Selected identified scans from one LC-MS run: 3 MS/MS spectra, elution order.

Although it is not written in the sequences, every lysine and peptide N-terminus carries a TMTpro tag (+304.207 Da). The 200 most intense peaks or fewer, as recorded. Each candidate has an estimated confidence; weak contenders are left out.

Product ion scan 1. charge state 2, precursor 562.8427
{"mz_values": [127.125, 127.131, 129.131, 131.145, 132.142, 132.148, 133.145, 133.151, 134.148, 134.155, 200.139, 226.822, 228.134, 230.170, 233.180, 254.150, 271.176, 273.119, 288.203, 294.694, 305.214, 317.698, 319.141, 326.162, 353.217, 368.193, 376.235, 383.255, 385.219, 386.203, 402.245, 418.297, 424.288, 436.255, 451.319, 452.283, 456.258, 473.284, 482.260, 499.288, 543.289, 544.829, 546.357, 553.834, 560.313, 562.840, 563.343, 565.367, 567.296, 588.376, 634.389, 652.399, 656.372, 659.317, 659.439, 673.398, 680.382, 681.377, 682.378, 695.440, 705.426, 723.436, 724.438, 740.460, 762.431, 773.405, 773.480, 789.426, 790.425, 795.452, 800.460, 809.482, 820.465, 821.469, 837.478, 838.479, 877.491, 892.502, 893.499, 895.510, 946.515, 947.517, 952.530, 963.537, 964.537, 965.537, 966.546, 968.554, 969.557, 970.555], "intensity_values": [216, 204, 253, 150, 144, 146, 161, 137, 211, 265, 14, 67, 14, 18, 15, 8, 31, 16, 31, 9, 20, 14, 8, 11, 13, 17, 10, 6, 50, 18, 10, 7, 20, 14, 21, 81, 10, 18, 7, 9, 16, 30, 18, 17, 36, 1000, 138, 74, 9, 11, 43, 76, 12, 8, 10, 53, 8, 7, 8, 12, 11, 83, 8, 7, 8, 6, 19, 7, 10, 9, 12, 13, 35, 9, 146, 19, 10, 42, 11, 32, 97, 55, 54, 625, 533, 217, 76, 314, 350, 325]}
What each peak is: 288.203 -> y_2 +IR; 402.245 -> y_3 +N; 473.284 -> y_4 +A; 560.313 -> y_5 +S; 673.398 -> y_6 +L; 452.283 -> b_1 +F; 565.367 -> b_2 +L; 652.399 -> b_3 +S; 723.436 -> b_4 +A; 837.478 -> b_5 +N; 271.176 -> y_2-NH3; 385.219 -> y_3-NH3; 456.258 -> y_4-NH3; 543.289 -> y_5-NH3; 656.372 -> y_6-NH3; 634.389 -> b_3-H2O; 705.426 -> b_4-H2O; 424.288 -> a_1; 695.440 -> a_4; 809.482 -> a_5; 553.834 -> prec-H2O 2+; 562.840 -> prec 2+; 273.119 -> internal SAN; 386.203 -> internal LSAN; 305.214 -> tag ion; 127.125 -> tag reporter; 127.131 -> tag reporter; 129.131 -> tag reporter; 131.145 -> tag reporter; 132.142 -> tag reporter; 132.148 -> tag reporter; 133.145 -> tag reporter; 133.151 -> tag reporter; 134.148 -> tag reporter; 134.155 -> tag reporter; 563.343 -> prec 2+ isotope; 724.438 -> b_4 isotope; 838.479 -> b_5 isotope
Top hit: FLSANIR (0.99)
Modifications: only the fixed ones
Calculated mass: 1123.6674 Da
Precursor mass error: +3.0 ppm
Share of listed intensity explained: 55%

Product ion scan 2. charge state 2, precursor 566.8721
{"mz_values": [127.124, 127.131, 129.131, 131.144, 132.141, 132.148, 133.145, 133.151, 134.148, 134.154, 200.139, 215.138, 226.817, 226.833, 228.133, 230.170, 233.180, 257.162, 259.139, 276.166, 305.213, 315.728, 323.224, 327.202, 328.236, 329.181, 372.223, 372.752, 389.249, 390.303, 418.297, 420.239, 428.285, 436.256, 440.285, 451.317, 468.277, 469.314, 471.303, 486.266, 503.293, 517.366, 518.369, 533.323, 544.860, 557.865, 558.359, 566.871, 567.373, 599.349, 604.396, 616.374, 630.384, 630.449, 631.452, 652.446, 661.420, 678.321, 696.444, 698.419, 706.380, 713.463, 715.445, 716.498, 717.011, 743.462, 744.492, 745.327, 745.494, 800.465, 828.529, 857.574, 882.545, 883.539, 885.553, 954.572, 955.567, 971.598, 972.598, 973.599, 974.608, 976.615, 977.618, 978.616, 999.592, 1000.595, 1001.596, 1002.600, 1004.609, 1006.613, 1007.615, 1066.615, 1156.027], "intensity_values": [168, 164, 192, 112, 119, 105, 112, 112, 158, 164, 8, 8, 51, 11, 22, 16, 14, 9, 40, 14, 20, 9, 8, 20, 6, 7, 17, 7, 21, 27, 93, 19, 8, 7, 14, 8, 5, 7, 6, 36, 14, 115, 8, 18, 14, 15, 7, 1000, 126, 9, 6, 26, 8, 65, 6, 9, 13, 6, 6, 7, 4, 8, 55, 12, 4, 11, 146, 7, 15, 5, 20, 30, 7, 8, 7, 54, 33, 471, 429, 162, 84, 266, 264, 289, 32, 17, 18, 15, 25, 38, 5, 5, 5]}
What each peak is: 276.166 -> y_2 +TR; 389.249 -> y_3 +I; 503.293 -> y_4 +N; 616.374 -> y_5 +I; 715.445 -> y_6 +V; 418.297 -> b_1 +I; 517.366 -> b_2 +V; 630.449 -> b_3 +I; 744.492 -> b_4 +N; 857.574 -> b_5 +I; 259.139 -> y_2-NH3; 372.223 -> y_3-NH3; 486.266 -> y_4-NH3; 599.349 -> y_5-NH3; 698.419 -> y_6-NH3; 390.303 -> a_1; 716.498 -> a_4; 557.865 -> prec-H2O 2+; 558.359 -> prec-NH3 2+; 566.871 -> prec 2+; 327.202 -> internal VIN; 329.181 -> internal NIT; 440.285 -> internal VINI; 305.213 -> tag ion; 127.124 -> tag reporter; 127.131 -> tag reporter; 129.131 -> tag reporter; 131.144 -> tag reporter; 132.141 -> tag reporter; 132.148 -> tag reporter; 133.145 -> tag reporter; 133.151 -> tag reporter; 134.148 -> tag reporter; 134.154 -> tag reporter; 518.369 -> b_2 isotope; 567.373 -> prec 2+ isotope; 631.452 -> b_3 isotope; 745.494 -> b_4 isotope
Top hit: IVINITR (0.99)
Modifications: only the fixed ones
Calculated mass: 1131.7300 Da
Precursor mass error: -0.3 ppm
Share of listed intensity explained: 56%

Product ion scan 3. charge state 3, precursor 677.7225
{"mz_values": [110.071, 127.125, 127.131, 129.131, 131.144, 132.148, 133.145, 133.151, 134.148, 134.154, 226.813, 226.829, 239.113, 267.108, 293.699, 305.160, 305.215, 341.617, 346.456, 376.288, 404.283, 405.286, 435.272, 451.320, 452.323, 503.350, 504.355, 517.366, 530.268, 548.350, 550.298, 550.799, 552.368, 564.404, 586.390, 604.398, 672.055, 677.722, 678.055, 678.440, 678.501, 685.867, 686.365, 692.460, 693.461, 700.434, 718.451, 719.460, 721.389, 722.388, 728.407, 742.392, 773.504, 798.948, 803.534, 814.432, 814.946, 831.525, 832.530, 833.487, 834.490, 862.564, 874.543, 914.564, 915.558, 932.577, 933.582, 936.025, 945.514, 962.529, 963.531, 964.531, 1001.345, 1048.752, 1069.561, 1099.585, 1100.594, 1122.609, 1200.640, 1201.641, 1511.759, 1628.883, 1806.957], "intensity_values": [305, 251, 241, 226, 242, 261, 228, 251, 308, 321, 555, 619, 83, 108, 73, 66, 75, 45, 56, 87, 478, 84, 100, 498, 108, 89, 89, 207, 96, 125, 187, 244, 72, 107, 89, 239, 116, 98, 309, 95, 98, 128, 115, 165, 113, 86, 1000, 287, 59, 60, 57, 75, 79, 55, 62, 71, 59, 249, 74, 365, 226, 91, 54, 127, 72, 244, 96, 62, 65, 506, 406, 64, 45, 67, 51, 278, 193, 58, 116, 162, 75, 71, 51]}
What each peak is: 435.272 -> y_3 +LFR; 548.350 -> y_4 +L; 833.487 -> y_7 +DGI; 962.529 -> y_8 +E; 1099.585 -> y_9 +H; 550.298 -> y_9 2+; 1200.640 -> y_10 +T; 404.283 -> b_1 +V; 517.366 -> b_2 +L; 604.398 -> b_3 +S; 831.525 -> b_5 +NL; 932.577 -> b_6 +T; 685.867 -> b_10 2+; 798.948 -> b_12 2+ +IL; 305.160 -> y_2-NH3; 586.390 -> b_3-H2O; 700.434 -> b_4-H2O; 914.564 -> b_6-H2O; 376.288 -> a_1; 803.534 -> a_5; 677.722 -> prec 3+; 239.113 -> internal TH; 267.108 -> internal HE; 110.071 -> imm. H; 305.215 -> tag ion; 127.125 -> tag reporter; 127.131 -> tag reporter; 129.131 -> tag reporter; 131.144 -> tag reporter; 132.148 -> tag reporter; 133.145 -> tag reporter; 133.151 -> tag reporter; 134.148 -> tag reporter; 134.154 -> tag reporter; 405.286 -> b_1 isotope; 550.799 -> y_9 2+ isotope; 686.365 -> b_10 2+ isotope; 832.530 -> b_5 isotope; 834.490 -> y_7 isotope; 933.582 -> b_6 isotope; 963.531 -> y_8 isotope; 964.531 -> y_8 2nd isotope; 1100.594 -> y_9 isotope; 1201.641 -> y_10 isotope
Top hit: VLSNLTHEDGILLFR (0.99)
Modifications: only the fixed ones
Calculated mass: 2030.1485 Da
Precursor mass error: -1.4 ppm
Share of listed intensity explained: 59%

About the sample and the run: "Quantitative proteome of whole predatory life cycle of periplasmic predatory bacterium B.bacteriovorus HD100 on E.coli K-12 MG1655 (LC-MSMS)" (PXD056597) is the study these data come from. Taxonomy: Bdellovibrio bacteriovorus HD100. The sample: strain: HD100 and K-12 MG1655; material: cell pellet; genotype: wild type; medium: Ca/HEPES buffer. Cleavage enzyme: trypsin. The mass spectrometer was Orbitrap Fusion Lumos.